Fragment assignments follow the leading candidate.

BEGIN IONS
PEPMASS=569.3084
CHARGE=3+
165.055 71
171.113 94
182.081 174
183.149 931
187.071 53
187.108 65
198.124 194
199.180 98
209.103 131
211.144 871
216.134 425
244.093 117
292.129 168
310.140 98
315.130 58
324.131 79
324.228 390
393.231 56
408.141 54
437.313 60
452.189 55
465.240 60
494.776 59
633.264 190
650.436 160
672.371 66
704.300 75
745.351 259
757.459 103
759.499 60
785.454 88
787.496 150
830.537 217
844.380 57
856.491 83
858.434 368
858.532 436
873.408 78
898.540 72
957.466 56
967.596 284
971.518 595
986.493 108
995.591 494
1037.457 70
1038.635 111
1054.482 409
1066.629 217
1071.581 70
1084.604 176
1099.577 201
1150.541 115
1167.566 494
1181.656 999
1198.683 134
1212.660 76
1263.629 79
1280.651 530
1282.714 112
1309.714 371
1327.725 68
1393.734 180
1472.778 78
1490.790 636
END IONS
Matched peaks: y1 (182.081) | b2-18 (198.124) | b2 (216.134) | y2-18 (292.129) | y2 (310.140) | internal-ADQ (315.130) | internal-HAD (324.131) | internal-PII (324.228) | y3-17 (408.141) | internal-PIII (437.313) | internal-HADQ (452.189) | y5 (633.264) | internal-PIIIGR (650.436) | y6 (704.300) | y9-17 (1037.457) | y9 (1054.482) | y10-17 (1150.541) | y10 (1167.566) | y11-17 (1263.629) | y11 (1280.651) | y12 (1393.734) | y13-18 (1472.778) | y13 (1490.790)
Top candidate: SKPIIIGRHAHADQY
Reliability: 0.99
Mods: none
Chemical formula: C76H120N24O21
Precursor mass error: -1.5 ppm
Matched intensity: 35%
Cleavages seen: 9 of 14
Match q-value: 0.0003
Observed mass: 1704.903 Da
Order taken from the database: S1-K2, G7-H9, H11-D13

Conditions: The sample comes from Caenorhabditis elegans. Sample conditions: strain: syp-4::ha(ie29); gfp::cosa-1(meIs8); genotype: HA-tagged SYP-4, GFP-tagged COSA-1; material: meiotic nuclei from germline; time: young adult (48 hours after L1); medium: peptone-enriched nematode growth medium with E. coli OP50; treatment: bait: anti-HA antibody (SYP-4::HA); extract: anti-HA immunoprecipitation, in-gel digestion. The proteins were cleaved with chymotrypsin.